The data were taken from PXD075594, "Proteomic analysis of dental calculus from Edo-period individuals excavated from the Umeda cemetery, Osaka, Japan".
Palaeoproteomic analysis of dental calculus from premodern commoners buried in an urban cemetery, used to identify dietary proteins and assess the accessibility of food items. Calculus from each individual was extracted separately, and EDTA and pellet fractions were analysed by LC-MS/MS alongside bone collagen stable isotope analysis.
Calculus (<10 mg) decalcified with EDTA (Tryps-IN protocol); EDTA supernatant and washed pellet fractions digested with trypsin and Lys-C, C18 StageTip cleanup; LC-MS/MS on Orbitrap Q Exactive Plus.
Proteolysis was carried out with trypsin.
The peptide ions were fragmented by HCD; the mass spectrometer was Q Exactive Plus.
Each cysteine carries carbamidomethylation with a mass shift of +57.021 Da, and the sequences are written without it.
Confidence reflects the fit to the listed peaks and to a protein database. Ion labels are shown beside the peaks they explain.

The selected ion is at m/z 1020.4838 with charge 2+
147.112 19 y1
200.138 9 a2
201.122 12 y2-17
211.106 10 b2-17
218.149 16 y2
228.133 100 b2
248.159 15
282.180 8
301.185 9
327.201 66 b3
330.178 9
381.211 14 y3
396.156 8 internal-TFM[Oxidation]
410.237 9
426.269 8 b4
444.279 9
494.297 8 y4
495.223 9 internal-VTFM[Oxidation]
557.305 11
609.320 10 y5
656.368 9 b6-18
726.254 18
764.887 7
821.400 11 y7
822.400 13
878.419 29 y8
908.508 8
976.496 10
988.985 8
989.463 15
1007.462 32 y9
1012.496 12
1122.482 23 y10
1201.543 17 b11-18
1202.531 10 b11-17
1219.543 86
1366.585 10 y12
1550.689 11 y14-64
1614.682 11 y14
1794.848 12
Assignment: VQVVTFM[Oxidation]PN[Deamidated]EGPDDLYAK - 0.99
Monoisotopic mass: 2038.9558 Da
Mass error: -1.3 ppm
Explained intensity: 63%
Bonds covered: 13 of 17
Precursor neutral mass: 2038.953 Da